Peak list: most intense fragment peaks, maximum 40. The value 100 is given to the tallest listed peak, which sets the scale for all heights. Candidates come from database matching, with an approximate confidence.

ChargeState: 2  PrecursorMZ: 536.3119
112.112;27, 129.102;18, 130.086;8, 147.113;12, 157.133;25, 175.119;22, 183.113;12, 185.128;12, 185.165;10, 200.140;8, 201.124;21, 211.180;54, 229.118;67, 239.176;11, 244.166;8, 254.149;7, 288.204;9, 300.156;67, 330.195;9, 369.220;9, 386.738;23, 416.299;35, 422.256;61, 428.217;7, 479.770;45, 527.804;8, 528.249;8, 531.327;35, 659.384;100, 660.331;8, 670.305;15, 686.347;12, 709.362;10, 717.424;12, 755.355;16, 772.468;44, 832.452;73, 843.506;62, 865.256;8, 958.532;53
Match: LDALQDKLR
Estimated probability: 0.99
PTMs: none
Elemental formula: C46H82N14O15
Precursor error: +0.8 ppm
Share of listed intensity explained: 67%
Backbone bonds with an ion: 8 of 8
Protein: UPF0246 protein Fjoh_4905 (Fjoh_4905, A5FA67)
Position in protein: 101-109
Identified fragments:
y5	659.384
b3	300.156
b2	229.118
y7	843.506
y7^2	422.256
y8	958.532
y8^2	479.770
y6	772.468
y4	531.327
y3	416.299
internal AL-CO	157.133
y6^2	386.738
y1	175.119
a2	201.124
internal AL	185.128
y5^2	330.195
y2	288.204
parent-NH3^2	527.804
internal DALQ	428.217

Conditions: Source species: Flavobacterium johnsoniae UW101. The proteins were cleaved with trypsin. Acquisition instrument: Orbitrap Fusion Lumos.